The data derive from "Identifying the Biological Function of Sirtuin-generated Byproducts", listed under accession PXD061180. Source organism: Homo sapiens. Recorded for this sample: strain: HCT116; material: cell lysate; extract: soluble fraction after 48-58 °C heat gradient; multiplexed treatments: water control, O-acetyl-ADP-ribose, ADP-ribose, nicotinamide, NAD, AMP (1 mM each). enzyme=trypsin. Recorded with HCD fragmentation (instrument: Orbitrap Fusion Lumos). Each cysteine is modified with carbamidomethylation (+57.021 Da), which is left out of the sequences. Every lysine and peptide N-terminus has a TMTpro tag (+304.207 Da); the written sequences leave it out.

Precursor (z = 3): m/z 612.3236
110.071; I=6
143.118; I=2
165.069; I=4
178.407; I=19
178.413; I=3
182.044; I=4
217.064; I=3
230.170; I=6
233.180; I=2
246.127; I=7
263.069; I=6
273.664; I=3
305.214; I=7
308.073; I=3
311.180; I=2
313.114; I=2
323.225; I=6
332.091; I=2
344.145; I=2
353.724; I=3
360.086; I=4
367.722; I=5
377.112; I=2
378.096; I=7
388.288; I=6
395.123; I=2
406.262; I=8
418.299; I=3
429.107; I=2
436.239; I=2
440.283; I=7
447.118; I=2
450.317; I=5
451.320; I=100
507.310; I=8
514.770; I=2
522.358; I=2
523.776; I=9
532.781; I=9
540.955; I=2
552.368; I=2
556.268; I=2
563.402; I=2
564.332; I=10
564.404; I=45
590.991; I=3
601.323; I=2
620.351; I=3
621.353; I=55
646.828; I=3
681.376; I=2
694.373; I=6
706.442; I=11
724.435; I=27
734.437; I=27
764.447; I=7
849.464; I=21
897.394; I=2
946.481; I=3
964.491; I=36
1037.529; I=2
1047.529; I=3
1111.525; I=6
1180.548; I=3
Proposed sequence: TTGGIDDM(ox)CLK, probability 99%
Mods: oxidation on M8
Share of listed intensity explained: 69%
Protein: T-complex protein 1 subunit alpha (TCP1, P17987)
Location: 288-298
Protein's organism: Homo sapiens
Specificity: one end was not made by the enzyme
Residues whose order the peaks leave open: none
Peak labels: 263.069 [internal DM(ox)] | 305.214 [cleaved tag] | 308.073 [internal M(ox)C] | 344.145 [internal IDD] | 378.096 [internal DDM(ox)] | 406.262 [b1] | 436.239 [y4++] | 451.320 [y1] | 507.310 [b2] | 564.332 [b3] | 564.404 [y2] | 590.991 [precursor-CH4SO+++] | 621.353 [b4] | 706.442 [a5] | 724.435 [y3] | 734.437 [b5] | 849.464 [b6] | 946.481 [b7-H2O] | 964.491 [b7] | 1037.529 [y6-CH4SO] | 1047.529 [b8-CH4SO] | 1111.525 [b8]